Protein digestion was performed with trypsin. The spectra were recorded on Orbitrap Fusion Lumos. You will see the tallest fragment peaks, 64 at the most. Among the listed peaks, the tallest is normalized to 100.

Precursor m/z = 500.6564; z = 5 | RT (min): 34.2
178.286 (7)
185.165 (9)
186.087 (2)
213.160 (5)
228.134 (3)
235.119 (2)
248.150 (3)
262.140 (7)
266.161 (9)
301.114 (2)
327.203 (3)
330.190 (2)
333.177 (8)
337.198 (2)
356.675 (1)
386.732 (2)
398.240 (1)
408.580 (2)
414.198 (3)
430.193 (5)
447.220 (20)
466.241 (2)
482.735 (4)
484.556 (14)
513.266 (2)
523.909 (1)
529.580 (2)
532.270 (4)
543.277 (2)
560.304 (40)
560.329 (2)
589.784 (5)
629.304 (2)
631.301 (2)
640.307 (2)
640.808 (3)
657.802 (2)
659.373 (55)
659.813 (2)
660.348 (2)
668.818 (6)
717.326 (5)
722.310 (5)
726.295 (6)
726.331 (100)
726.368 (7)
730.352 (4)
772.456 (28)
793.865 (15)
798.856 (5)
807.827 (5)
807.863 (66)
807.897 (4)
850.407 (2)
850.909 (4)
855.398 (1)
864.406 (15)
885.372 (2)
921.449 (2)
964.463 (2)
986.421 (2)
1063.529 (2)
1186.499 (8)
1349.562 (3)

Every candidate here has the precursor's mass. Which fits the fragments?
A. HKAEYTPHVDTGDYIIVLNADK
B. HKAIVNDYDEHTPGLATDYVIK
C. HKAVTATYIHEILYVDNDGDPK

HKAEYTPHVDTGDYIIVLNADK, labeled A.

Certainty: 99%
Ions assigned:
- int. IV-28, 185.165
- int. NA, 186.087
- int. IV, 213.160
- int. LN, 228.134
- int. PH, 235.119
- b2-18, 248.150
- y2, 262.140
- b2, 266.161
- int. NAD, 301.114
- int. VLN, 327.203
- y6^2, 330.190
- y3, 333.177
- b3, 337.198
- b6-18^2, 356.675
- y7^2, 386.732
- int. VLNA, 398.240
- int. LNAD, 414.198
- y4-17, 430.193
- y4, 447.220
- b4, 466.241
- b8^2, 482.735
- b13^3, 484.556
- b9^2, 532.270
- y5-17, 543.277
- y5, 560.304
- b10^2, 589.784
- b5, 629.304
- b11-18^2, 631.301
- b11^2, 640.307
- b11^2+i, 640.808
- y6, 659.373
- b12-18^2, 659.813
- b12^2, 668.818
- b13-18^2, 717.326
- b13^2, 726.331
- b6, 730.352
- y7, 772.456
- b14-18^2, 798.856
- b14^2, 807.863
- b15-18^2, 855.398
- b15^2, 864.406
- b8, 964.463
- b9, 1063.529